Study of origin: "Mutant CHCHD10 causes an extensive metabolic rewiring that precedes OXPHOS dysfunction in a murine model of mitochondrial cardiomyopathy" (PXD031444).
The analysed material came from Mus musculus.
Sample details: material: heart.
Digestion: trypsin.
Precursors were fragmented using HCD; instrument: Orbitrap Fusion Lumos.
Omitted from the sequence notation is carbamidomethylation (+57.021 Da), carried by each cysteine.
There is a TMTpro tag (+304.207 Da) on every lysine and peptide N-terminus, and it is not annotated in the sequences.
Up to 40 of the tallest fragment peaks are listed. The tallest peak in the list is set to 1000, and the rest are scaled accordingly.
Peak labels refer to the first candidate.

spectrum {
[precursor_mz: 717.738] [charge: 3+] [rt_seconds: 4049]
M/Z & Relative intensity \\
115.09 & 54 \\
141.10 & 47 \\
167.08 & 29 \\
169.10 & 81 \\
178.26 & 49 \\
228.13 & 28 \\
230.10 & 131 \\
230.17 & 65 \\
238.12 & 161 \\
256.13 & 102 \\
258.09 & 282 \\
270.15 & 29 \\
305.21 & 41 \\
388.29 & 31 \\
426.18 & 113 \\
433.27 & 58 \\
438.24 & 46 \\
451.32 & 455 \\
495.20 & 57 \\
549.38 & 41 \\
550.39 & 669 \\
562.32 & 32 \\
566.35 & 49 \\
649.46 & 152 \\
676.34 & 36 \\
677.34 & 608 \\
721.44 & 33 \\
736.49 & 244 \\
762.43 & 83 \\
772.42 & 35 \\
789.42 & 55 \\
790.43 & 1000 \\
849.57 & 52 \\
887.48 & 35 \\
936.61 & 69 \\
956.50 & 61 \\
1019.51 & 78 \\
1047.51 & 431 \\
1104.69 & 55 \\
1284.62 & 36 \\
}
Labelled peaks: 451.32 [y1], 550.39 [y2], 649.46 [y3], 736.49 [y4], 849.57 [y5], 936.61 [y6], 1104.69 [y8], 433.27 [b1], 562.32 [b2], 677.34 [b3], 790.43 [b4], 887.48 [b5], 1047.51 [b6], 772.42 [b4-18], 1284.62 [b9-18], 762.43 [a4], 1019.51 [a6], 141.10 [internal-PA-28], 169.10 [internal-PA], 230.10 [internal-PC-28], 238.12 [internal-PAS-18], 256.13 [internal-PAS], 258.09 [internal-PC], 426.18 [internal-PCPA], 305.21 [tag ion]
Putative peptide: QEDIPCPASLSVVK
Confidence: 99%
Modifications: only the fixed ones
Calculated monoisotopic mass: 2150.1902 Da
Bond coverage: 12 of 13
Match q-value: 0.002
Source protein: Caveolae-associated protein 4 (Cavin4, A2AMM0)
Protein positions: 136-149
Protein's organism: Mus musculus
Observed mass: 2150.192 Da
Order not shown by the fragments: P7-A8